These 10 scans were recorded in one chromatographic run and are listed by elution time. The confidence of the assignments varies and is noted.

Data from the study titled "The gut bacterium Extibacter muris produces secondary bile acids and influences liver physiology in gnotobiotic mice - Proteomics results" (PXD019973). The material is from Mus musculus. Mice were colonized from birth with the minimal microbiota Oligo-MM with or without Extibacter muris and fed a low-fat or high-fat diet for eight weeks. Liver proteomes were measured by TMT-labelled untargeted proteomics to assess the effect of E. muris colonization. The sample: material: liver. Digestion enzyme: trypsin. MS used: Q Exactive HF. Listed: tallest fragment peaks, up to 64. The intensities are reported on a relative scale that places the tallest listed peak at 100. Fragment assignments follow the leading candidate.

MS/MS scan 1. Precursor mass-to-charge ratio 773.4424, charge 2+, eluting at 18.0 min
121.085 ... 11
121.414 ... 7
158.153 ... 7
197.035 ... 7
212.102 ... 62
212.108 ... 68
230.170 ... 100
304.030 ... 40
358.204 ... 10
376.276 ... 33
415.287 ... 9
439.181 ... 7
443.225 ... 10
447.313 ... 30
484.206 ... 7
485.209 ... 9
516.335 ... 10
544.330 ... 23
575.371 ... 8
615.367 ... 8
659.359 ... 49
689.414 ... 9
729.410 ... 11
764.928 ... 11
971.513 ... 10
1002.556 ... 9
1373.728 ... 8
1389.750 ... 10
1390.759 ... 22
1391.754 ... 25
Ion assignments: tag ion (230.170); y1 (376.276); b2 (415.287); y2 (447.313); NQNQ internal (485.209); a3 (516.335); b3 (544.330); y3 (575.371); b4 (615.367); y4 (689.414); b5 (729.410); precursor-NH3^2+ (764.928); b7 (971.513); y7 (1002.556)
Best candidate: K[TMT6plex]GEANQNQAK[TMT6plex], 0.80 or [TMT6plex]-KGEANQNQAK[TMT6plex], 0.15

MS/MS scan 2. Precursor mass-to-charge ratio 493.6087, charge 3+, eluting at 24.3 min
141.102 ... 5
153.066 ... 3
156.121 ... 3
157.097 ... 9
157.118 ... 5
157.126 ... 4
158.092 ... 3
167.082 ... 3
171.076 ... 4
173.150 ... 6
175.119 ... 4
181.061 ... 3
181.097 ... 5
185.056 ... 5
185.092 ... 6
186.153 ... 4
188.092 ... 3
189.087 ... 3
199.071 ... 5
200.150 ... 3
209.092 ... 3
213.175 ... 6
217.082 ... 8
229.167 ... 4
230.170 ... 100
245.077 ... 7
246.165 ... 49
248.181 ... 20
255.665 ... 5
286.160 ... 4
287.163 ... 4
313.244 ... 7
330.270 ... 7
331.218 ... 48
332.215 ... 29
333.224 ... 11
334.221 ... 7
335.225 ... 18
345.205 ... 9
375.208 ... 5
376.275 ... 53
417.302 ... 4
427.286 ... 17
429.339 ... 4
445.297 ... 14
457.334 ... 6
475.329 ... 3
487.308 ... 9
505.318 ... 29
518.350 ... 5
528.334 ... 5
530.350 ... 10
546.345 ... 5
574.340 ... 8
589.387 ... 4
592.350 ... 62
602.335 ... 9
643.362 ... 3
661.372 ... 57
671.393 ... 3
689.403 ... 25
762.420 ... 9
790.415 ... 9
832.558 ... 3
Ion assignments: PS-CO internal (157.097); PS-H2O internal (167.082); ST-H2O internal (171.076); PS internal (185.092); ST internal (189.087); TD-H2O internal (199.071); TD internal (217.082); tag ion (230.170); DE internal (245.077); a1 (330.270); y4^2+ (345.205); y1 (376.275); a2 (417.302); b2-H2O (427.286); b2 (445.297); y2-H2O (487.308); y2 (505.318); a3 (518.350); b3-H2O (528.334); b3 (546.345); y3-H2O (574.340); y3 (592.350); b4-H2O (643.362); b4 (661.372); y4-H2O (671.393); y4 (689.403); a5 (762.420); b5 (790.415)
Best candidate: K[TMT6plex]STDEPSEK[TMT6plex], 0.95
Molecular formula: C57[13C]8H109N13[15N]2O23

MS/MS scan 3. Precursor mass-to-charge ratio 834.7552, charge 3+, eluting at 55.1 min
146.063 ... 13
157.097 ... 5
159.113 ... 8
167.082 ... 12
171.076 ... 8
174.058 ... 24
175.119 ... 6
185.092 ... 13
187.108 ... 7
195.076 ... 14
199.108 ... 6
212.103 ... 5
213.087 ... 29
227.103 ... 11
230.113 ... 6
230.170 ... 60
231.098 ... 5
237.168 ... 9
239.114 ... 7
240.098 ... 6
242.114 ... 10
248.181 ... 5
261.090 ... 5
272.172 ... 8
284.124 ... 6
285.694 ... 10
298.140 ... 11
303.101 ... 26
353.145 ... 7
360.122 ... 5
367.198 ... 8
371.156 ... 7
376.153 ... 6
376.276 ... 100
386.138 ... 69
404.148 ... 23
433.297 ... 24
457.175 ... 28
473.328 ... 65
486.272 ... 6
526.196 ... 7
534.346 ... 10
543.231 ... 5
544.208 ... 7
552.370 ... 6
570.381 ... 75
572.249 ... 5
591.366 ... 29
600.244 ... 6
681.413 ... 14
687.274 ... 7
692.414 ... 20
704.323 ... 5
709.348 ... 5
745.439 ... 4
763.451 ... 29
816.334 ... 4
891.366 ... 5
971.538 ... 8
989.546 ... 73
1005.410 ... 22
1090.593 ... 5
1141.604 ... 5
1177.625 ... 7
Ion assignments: tag ion (230.170); y2^2+ (237.168); b2 (261.090); y3^2+ (285.694); y1 (376.276); y2 (473.328); y3-H2O (552.370); y3 (570.381); a5 (572.249); b5 (600.244); y4-NH3 (681.413); b6 (687.274); b7-H2O (816.334); b8 (891.366); b9 (1005.410)
Best candidate: METTHSFGNPSISVSTQQPPK[TMT6plex], 0.90
Molecular formula: C105[13C]4H173N28[15N]O36S

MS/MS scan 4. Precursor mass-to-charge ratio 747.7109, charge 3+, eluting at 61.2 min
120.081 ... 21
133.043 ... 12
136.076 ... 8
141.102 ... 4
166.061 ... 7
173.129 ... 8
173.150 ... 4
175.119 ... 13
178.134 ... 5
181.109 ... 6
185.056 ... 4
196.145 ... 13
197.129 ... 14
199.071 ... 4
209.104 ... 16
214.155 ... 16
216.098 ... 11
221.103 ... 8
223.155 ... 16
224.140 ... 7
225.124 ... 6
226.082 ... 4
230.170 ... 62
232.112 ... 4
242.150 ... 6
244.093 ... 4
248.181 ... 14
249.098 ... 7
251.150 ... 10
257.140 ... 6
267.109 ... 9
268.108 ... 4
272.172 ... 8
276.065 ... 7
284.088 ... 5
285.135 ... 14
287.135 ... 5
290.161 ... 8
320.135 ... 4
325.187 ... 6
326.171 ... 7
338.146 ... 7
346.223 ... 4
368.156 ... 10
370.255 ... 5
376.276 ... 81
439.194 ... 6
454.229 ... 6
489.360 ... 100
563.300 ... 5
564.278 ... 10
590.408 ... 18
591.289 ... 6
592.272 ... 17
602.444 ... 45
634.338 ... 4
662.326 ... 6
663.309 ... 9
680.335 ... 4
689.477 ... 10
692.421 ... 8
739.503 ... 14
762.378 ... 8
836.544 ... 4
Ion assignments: F immonium (120.081); C(cam) immonium (133.043); HA-CO internal (181.109); HA internal (209.104); a2 (214.155); HI-CO internal (223.155); b2-H2O (224.140); b2-NH3 (225.124); tag ion (230.170); b2 (242.150); EH-H2O internal (249.098); HI internal (251.150); FH-CO internal (257.140); EH internal (267.109); DC[Carbamidomethyl] internal (276.065); FH internal (285.135); EHA-H2O internal (320.135); b3-H2O (325.187); b3-NH3 (326.171); EHA internal (338.146); TEH internal (368.156); y4^2+ (370.255); y1 (376.276); TEHA internal (439.194); b4-H2O (454.229); y2 (489.360); b5-H2O (591.289); b5-NH3 (592.272); y3 (602.444); b6-H2O (662.326); b6-NH3 (663.309); b6 (680.335); y4 (739.503); b7-NH3 (762.378)
Best candidate: QLTEHAVEGDC[Carbamidomethyl]DFHILK[TMT6plex], 0.90
Molecular formula: C95[13C]4H154N25[15N]O31S

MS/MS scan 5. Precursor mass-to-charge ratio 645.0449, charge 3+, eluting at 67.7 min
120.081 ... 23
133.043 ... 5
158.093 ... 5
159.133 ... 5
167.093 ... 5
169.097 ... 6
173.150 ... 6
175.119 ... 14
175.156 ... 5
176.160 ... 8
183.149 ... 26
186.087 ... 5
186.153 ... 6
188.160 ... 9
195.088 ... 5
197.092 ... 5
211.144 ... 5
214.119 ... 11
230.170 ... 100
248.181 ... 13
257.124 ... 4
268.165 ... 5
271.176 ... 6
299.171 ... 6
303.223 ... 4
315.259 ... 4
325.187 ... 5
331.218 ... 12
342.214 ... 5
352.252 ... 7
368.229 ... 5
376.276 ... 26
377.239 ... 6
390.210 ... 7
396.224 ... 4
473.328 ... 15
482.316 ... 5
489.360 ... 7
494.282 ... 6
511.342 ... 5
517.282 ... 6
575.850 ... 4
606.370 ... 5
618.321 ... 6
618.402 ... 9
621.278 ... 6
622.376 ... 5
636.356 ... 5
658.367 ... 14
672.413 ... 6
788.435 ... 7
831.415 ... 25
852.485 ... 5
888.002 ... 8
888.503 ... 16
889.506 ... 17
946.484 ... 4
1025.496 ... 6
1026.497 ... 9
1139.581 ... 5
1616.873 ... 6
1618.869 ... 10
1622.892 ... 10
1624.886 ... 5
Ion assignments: tag ion (230.170); a1 (303.223); b1 (331.218); y1 (376.276); y2 (489.360); b2 (494.282); y6^2+ (606.370); y3 (618.402); b7^2+ (658.367)
Best candidate: [TMT6plex]-TYVEK[TMT6plex]VDELK[TMT6plex] with a sodium ion in place of a proton (+21.982 Da); the site is not settled, 0.40

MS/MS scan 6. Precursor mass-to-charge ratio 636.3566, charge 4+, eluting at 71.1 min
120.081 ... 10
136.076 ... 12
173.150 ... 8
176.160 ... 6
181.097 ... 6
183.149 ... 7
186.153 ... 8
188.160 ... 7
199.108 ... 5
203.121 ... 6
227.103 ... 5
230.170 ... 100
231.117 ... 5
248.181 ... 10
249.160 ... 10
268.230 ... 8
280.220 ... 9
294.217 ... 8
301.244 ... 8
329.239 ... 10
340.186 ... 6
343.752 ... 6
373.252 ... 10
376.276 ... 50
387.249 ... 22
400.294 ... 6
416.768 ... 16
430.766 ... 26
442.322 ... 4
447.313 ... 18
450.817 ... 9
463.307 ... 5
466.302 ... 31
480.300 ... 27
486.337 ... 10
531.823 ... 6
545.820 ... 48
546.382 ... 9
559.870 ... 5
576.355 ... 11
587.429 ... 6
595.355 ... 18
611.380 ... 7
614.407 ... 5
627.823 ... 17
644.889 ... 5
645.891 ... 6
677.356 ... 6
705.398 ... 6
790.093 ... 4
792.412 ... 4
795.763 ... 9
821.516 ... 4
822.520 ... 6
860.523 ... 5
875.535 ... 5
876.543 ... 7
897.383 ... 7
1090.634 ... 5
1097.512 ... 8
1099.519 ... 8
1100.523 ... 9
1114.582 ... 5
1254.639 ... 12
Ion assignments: tag ion (230.170); b1^2+ (294.217); y1 (376.276); b3^2+ (387.249); b4^2+ (430.766); y2 (447.313); b5^2+ (480.300); b6^2+ (545.820); y3 (576.355); b1 (587.429); b7^2+ (595.355); y9^2+ (627.823); b8^2+ (644.889); y10^2+ (677.356); y4 (705.398); y12^2+ (792.412); b4 (860.523); b6 (1090.634); y9 (1254.639)
Best candidate: [TMT6plex]-K[TMT6plex]GESVMVVPTLSEEEAK[TMT6plex] with a sodium ion in place of a proton (+21.982 Da) (unlocalised), 0.90

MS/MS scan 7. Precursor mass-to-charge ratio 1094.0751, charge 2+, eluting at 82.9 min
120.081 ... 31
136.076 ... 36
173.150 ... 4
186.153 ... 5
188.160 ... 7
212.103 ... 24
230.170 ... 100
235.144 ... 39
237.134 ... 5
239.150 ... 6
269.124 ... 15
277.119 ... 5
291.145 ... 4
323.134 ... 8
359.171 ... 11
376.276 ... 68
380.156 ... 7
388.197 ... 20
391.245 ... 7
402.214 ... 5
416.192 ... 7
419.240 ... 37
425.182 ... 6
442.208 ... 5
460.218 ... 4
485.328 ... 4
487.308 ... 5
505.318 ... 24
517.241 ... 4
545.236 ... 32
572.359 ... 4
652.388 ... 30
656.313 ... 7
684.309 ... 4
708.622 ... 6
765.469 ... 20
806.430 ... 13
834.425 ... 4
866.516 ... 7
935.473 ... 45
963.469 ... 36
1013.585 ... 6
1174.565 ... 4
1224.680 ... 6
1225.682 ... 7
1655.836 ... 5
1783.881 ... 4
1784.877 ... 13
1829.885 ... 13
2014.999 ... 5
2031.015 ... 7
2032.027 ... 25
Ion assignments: F immonium (120.081); Y immonium (136.076); PN internal (212.103); tag ion (230.170); a2 (235.144); PGGG internal (269.124); FE internal (277.119); PNF internal (359.171); y1 (376.276); a3 (391.245); b3-NH3 (402.214); PGGGF internal (416.192); b3 (419.240); PNFT internal (460.218); y2-H2O (487.308); y2 (505.318); PGGGFE internal (545.236); y3 (652.388); y4 (765.469); a8 (806.430); b8 (834.425); y5 (866.516); a9 (935.473); b9 (963.469); y6 (1013.585); b11 (1174.565); y8 (1224.680); y8 iso1 (1225.682)
Best candidate: YVRPGGGFEPNFTLFEK[TMT6plex], 0.99
Molecular formula: C101[13C]4H152N23[15N]O27

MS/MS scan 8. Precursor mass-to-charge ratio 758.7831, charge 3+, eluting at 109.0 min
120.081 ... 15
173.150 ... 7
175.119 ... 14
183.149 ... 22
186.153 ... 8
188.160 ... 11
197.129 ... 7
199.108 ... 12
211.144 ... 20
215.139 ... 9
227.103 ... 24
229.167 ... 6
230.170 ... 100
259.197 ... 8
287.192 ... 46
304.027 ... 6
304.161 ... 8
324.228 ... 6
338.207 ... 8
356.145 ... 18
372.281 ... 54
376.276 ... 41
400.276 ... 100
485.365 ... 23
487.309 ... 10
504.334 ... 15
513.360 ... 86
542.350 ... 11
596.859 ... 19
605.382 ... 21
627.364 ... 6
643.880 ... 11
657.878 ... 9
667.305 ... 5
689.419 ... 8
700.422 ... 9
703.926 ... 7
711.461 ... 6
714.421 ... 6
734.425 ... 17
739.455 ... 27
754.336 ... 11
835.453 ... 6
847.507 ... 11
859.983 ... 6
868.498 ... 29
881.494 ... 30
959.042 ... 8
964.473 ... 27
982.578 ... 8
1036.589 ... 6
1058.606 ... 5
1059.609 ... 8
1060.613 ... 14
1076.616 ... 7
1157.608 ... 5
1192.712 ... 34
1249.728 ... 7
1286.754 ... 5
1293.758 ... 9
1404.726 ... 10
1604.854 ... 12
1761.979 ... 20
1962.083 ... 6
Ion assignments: no ion series assigned
Best candidate: no confident match

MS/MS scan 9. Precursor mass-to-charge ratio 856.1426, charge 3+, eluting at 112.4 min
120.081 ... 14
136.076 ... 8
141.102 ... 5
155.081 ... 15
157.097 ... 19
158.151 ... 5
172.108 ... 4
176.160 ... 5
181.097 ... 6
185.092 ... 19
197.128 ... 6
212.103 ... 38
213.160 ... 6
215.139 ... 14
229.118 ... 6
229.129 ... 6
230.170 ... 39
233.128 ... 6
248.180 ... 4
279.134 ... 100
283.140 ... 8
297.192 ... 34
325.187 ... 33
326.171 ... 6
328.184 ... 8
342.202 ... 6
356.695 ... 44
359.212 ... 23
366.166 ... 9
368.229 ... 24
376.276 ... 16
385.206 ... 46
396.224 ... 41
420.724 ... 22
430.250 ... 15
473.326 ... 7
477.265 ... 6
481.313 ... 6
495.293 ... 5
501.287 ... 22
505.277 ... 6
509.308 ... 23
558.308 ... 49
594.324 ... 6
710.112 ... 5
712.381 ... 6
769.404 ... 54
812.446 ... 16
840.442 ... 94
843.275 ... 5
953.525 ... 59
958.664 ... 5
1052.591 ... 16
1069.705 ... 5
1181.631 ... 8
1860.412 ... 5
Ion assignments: Y immonium (136.076); GP internal (155.081); SP-CO internal (157.097); SP internal (185.092); LT-H2O internal (197.128); GPG internal (212.103); LV internal (213.160); LT internal (215.139); VE internal (229.118); tag ion (230.170); y2 (279.134); AGPG internal (283.140); PGGL internal (325.187); LVE internal (342.202); b1 (359.212); y3 (366.166); PGGAL internal (396.224); b2 (430.250); PGGALV internal (495.293); b3 (501.287); PGGLAL internal (509.308); b4 (558.308); b6 (712.381); b7 (769.404); a8 (812.446); b8 (840.442); b9 (953.525); b10 (1052.591); b11 (1181.631)
Best candidate: [TMT6plex]-EAAGPGGALVELTPTPGGLALVSPY, 0.90
Molecular formula: C114[13C]4H189N26[15N]O36

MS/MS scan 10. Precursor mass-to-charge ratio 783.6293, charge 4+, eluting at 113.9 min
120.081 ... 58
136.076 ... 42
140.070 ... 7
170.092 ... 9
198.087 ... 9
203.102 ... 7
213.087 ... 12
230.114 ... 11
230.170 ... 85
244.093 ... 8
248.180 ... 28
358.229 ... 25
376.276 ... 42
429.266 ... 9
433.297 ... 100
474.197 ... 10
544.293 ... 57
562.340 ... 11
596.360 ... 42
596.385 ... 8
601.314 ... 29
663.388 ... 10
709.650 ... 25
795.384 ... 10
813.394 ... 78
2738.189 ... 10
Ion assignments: F immonium (120.081); Y immonium (136.076); PD internal (213.087); TQ internal (230.114); tag ion (230.170); ADG internal (244.093); b1 (358.229); y1 (376.276); b2 (429.266); y2 (433.297); b3 (544.293); y3 (596.360); b4 (601.314); b6-H2O (795.384); b6 (813.394); b22-NH3 (2738.189)
Best candidate: [TMT6plex]-QADGPDMQSLFTQYFQSMTEYGK[TMT6plex] with an M+1 precursor, 0.90
Molecular formula: C133[13C]8H210N30[15N]2O44S2